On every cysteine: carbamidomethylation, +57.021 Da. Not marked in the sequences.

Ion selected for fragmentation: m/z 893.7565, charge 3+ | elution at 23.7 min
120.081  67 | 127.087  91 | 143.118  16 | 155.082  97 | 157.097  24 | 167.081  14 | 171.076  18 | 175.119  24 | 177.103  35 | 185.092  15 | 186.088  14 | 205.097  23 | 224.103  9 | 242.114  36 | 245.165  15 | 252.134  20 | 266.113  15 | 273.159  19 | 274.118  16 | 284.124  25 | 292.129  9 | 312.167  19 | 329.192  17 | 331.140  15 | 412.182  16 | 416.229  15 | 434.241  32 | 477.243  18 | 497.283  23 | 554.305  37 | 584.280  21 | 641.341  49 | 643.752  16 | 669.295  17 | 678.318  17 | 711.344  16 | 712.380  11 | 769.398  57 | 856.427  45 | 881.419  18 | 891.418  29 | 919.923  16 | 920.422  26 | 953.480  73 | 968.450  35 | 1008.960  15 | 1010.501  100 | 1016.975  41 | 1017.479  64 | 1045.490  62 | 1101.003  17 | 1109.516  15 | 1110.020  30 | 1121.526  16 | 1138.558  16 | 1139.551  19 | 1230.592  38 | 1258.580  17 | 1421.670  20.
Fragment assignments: -
Proposed peptide: unidentified

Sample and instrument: The sample comes from Homo sapiens. Recorded for this sample: material: anterior tibialis tendon; extract: fascicle (laser capture). The proteins had been digested by trypsin. Run on Q Exactive.